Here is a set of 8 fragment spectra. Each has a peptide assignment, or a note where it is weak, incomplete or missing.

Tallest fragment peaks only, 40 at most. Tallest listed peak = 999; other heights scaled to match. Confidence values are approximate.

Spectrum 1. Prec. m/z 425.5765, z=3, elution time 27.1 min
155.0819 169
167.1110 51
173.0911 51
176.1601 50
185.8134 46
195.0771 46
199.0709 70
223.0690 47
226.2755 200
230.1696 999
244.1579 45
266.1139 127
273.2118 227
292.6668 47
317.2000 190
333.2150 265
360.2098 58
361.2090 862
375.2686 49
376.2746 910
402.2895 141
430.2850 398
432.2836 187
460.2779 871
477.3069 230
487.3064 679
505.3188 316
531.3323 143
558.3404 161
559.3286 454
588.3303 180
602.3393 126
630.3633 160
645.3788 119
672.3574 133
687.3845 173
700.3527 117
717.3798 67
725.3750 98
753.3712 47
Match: [+229.1629]-MVQEAE[-18.0106]K[+229.1629] 0.85
Assigned peaks:
155.0819 169 none
167.1110 51 none
173.0911 51 none
176.1601 50 none
185.8134 46 none
195.0771 46 none
199.0709 70 none
223.0690 47 none
226.2755 200 none
230.1696 999 tag ion
244.1579 45 y2²⁺
266.1139 127 none
273.2118 227 none
292.6668 47 none
317.2000 190 none
333.2150 265 a1
360.2098 58 none
361.2090 862 b1
375.2686 49 none
376.2746 910 y1
402.2895 141 none
430.2850 398 none
432.2836 187 a2
460.2779 871 b2
477.3069 230 none
487.3064 679 y2
505.3188 316 none
531.3323 143 none
558.3404 161 y3
559.3286 454 none
588.3303 180 b3
602.3393 126 none
630.3633 160 none
645.3788 119 none
672.3574 133 none
687.3845 173 y4
700.3527 117 b4-NH3
717.3798 67 b4
725.3750 98 none
753.3712 47 none

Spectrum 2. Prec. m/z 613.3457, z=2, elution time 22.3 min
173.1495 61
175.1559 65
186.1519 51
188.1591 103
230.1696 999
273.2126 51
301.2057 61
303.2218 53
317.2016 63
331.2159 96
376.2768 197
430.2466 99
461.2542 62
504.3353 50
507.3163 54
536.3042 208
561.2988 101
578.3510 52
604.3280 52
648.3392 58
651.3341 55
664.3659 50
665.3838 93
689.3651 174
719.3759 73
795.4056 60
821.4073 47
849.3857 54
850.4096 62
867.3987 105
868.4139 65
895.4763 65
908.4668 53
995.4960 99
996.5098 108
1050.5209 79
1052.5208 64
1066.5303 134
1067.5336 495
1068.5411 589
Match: [+229.1629]-TTESAMK[+229.1629] 0.98
Assigned peaks:
173.1495 61 none
175.1559 65 none
186.1519 51 none
188.1591 103 none
230.1696 999 tag ion
273.2126 51 none
301.2057 61 none
303.2218 53 a1
317.2016 63 none
331.2159 96 b1
376.2768 197 y1
430.2466 99 none
461.2542 62 none
504.3353 50 none
507.3163 54 y2
536.3042 208 none
561.2988 101 b3
578.3510 52 y3
604.3280 52 none
648.3392 58 b4
651.3341 55 none
664.3659 50 none
665.3838 93 y4
689.3651 174 none
719.3759 73 b5
795.4056 60 none
821.4073 47 none
849.3857 54 none
850.4096 62 b6
867.3987 105 none
868.4139 65 none
895.4763 65 y6
908.4668 53 none
995.4960 99 none
996.5098 108 none
1050.5209 79 none
1052.5208 64 none
1066.5303 134 none
1067.5336 495 none
1068.5411 589 none

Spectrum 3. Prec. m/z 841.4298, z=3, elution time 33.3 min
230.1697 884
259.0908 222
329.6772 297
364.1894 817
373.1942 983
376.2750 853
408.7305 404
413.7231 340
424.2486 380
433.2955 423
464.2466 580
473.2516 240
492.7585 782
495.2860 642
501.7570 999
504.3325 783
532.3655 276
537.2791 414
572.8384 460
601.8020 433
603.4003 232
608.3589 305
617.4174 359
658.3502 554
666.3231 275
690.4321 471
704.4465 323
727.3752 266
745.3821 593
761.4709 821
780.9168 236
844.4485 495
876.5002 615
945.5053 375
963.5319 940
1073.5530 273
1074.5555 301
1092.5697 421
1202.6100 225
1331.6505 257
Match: [+229.1629]-GHAYSVTGAEEVESN[+0.9840]GSLQK[+229.1629] 0.99
Assigned peaks:
230.1697 884 tag ion
259.0908 222 internal-EE
329.6772 297 b4²⁺
364.1894 817 b5-H2O²⁺
373.1942 983 b5²⁺
376.2750 853 y1
408.7305 404 none
413.7231 340 b6-H2O²⁺
424.2486 380 b2
433.2955 423 none
464.2466 580 b7-H2O²⁺
473.2516 240 b7²⁺
492.7585 782 b8-H2O²⁺
495.2860 642 b3
501.7570 999 b8²⁺
504.3325 783 y2
532.3655 276 none
537.2791 414 b9²⁺
572.8384 460 none
601.8020 433 b10²⁺
603.4003 232 none
608.3589 305 none
617.4174 359 y3
658.3502 554 b4
666.3231 275 b11²⁺
690.4321 471 none
704.4465 323 y4
727.3752 266 b5-H2O
745.3821 593 b5
761.4709 821 y5
780.9168 236 none
844.4485 495 b6
876.5002 615 y6
945.5053 375 b7
963.5319 940 y7
1073.5530 273 b9
1074.5555 301 y8-H2O
1092.5697 421 y8
1202.6100 225 b10
1331.6505 257 b11

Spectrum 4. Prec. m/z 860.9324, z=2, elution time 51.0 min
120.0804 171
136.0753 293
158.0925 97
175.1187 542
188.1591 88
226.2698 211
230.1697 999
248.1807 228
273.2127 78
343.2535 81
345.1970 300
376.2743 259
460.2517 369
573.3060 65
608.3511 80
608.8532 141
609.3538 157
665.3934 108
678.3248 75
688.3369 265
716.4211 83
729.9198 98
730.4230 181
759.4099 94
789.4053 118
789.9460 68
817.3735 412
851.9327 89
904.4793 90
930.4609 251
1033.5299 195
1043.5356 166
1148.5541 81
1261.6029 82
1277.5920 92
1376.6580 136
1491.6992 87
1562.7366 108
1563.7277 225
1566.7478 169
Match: [+229.1629]-DVEDEILW[+31.9898]VGER 0.90
Assigned peaks:
120.0804 171 none
136.0753 293 none
158.0925 97 y1-NH3
175.1187 542 y1
188.1591 88 none
226.2698 211 none
230.1697 999 tag ion
248.1807 228 none
273.2127 78 none
343.2535 81 none
345.1970 300 b1
376.2743 259 none
460.2517 369 y4
573.3060 65 b3
608.3511 80 none
608.8532 141 none
609.3538 157 none
665.3934 108 none
678.3248 75 y5
688.3369 265 b4
716.4211 83 none
729.9198 98 none
730.4230 181 none
759.4099 94 none
789.4053 118 none
789.9460 68 none
817.3735 412 b5
851.9327 89 precursor-H2O²⁺
904.4793 90 y7
930.4609 251 b6
1033.5299 195 y8
1043.5356 166 b7
1148.5541 81 y9
1261.6029 82 b8
1277.5920 92 y10
1376.6580 136 y11
1491.6992 87 none
1562.7366 108 none
1563.7277 225 none
1566.7478 169 none

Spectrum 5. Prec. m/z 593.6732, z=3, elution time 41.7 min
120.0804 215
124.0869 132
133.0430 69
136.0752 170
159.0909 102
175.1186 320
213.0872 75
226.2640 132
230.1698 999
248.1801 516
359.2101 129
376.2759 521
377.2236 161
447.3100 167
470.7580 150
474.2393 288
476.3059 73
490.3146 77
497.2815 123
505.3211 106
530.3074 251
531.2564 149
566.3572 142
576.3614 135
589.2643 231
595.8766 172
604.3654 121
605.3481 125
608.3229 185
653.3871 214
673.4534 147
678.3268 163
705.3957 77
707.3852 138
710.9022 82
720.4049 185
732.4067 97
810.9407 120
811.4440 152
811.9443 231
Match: [+229.1629]-EN[+0.9840]DIK[+229.1629]PLTSFR 0.99
Assigned peaks:
120.0804 215 Imm-F
124.0869 132 none
133.0430 69 none
136.0752 170 none
159.0909 102 none
175.1186 320 y1
213.0872 75 none
226.2640 132 none
230.1698 999 tag ion
248.1801 516 none
359.2101 129 b1
376.2759 521 none
377.2236 161 none
447.3100 167 none
470.7580 150 none
474.2393 288 b2
476.3059 73 none
490.3146 77 none
497.2815 123 none
505.3211 106 none
530.3074 251 b5²⁺
531.2564 149 none
566.3572 142 none
576.3614 135 none
589.2643 231 b3
595.8766 172 y8²⁺
604.3654 121 none
605.3481 125 none
608.3229 185 none
653.3871 214 y9²⁺
673.4534 147 none
678.3268 163 none
705.3957 77 none
707.3852 138 none
710.9022 82 y10²⁺
720.4049 185 y6
732.4067 97 none
810.9407 120 none
811.4440 152 none
811.9443 231 none

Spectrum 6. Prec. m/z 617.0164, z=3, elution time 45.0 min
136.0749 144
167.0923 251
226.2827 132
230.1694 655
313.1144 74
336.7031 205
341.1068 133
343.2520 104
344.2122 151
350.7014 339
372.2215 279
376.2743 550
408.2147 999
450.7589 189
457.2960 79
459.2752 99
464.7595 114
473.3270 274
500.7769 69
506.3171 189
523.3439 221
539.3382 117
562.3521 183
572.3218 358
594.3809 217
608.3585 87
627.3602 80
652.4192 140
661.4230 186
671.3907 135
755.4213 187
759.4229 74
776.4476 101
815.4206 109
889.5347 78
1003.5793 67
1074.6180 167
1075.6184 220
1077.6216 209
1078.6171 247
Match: [+229.1629]-LYH[+57.0215]DIAQQAFK[+229.1629] 0.75
Assigned peaks:
136.0749 144 Imm-Y
167.0923 251 none
226.2827 132 none
230.1694 655 tag ion
313.1144 74 none
336.7031 205 none
341.1068 133 none
343.2520 104 b1
344.2122 151 none
350.7014 339 b3²⁺
372.2215 279 none
376.2743 550 y1
408.2147 999 b4²⁺
450.7589 189 none
457.2960 79 none
459.2752 99 none
464.7595 114 b5²⁺
473.3270 274 none
500.7769 69 none
506.3171 189 b2
523.3439 221 y2
539.3382 117 none
562.3521 183 none
572.3218 358 none
594.3809 217 y3
608.3585 87 none
627.3602 80 none
652.4192 140 none
661.4230 186 none
671.3907 135 none
755.4213 187 none
759.4229 74 none
776.4476 101 none
815.4206 109 b4
889.5347 78 none
1003.5793 67 none
1074.6180 167 none
1075.6184 220 none
1077.6216 209 none
1078.6171 247 none

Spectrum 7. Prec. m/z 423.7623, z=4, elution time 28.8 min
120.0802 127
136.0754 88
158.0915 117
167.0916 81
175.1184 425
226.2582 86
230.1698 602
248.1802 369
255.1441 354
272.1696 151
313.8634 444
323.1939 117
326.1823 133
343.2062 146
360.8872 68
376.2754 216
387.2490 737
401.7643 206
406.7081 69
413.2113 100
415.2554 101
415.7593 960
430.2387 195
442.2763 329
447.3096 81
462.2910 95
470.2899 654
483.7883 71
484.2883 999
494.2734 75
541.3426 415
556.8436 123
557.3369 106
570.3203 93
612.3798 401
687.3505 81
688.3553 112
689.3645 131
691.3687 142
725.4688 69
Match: [+229.1629]-AK[+229.1629]N[+0.9840]GHLAVVAPR 0.95
Assigned peaks:
120.0802 127 none
136.0754 88 none
158.0915 117 y1-NH3
167.0916 81 none
175.1184 425 y1
226.2582 86 none
230.1698 602 tag ion
248.1802 369 none
255.1441 354 y2-NH3
272.1696 151 y2
313.8634 444 none
323.1939 117 b5³⁺
326.1823 133 y3-NH3
343.2062 146 y3
360.8872 68 b6³⁺
376.2754 216 none
387.2490 737 b3²⁺
401.7643 206 none
406.7081 69 none
413.2113 100 none
415.2554 101 none
415.7593 960 b4²⁺
430.2387 195 none
442.2763 329 y4
447.3096 81 none
462.2910 95 none
470.2899 654 none
483.7883 71 none
484.2883 999 b5²⁺
494.2734 75 none
541.3426 415 y5
556.8436 123 none
557.3369 106 none
570.3203 93 none
612.3798 401 y6
687.3505 81 none
688.3553 112 none
689.3645 131 none
691.3687 142 none
725.4688 69 y7

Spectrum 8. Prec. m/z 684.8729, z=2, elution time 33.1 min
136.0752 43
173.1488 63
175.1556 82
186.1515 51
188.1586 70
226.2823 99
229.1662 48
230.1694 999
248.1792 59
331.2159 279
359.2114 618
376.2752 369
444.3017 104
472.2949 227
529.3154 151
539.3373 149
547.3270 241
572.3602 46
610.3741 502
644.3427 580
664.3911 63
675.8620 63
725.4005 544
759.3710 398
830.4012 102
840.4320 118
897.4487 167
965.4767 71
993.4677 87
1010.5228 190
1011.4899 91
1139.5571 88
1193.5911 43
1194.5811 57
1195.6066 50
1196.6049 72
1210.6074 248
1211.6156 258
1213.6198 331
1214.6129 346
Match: [+229.1629]-ELGN[+0.9840]DAYK[+229.1629] 0.99
Assigned peaks:
136.0752 43 Imm-Y
173.1488 63 none
175.1556 82 none
186.1515 51 none
188.1586 70 none
226.2823 99 none
229.1662 48 none
230.1694 999 tag ion
248.1792 59 none
331.2159 279 a1
359.2114 618 b1
376.2752 369 y1
444.3017 104 a2
472.2949 227 b2
529.3154 151 b3
539.3373 149 y2
547.3270 241 none
572.3602 46 none
610.3741 502 y3
644.3427 580 b4
664.3911 63 none
675.8620 63 precursor-H2O²⁺
725.4005 544 y4
759.3710 398 b5
830.4012 102 b6
840.4320 118 y5
897.4487 167 y6
965.4767 71 a7
993.4677 87 b7
1010.5228 190 y7
1011.4899 91 none
1139.5571 88 none
1193.5911 43 none
1194.5811 57 none
1195.6066 50 none
1196.6049 72 none
1210.6074 248 none
1211.6156 258 none
1213.6198 331 none
1214.6129 346 none

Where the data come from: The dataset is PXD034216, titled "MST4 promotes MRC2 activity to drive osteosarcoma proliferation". Organism: Homo sapiens. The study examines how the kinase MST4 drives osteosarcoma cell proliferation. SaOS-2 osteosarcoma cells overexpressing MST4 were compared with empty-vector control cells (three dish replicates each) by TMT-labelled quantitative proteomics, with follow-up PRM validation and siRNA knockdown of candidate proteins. Proteolysis was carried out with trypsin. Acquisition details: instrument Orbitrap Fusion, fragmentation HCD.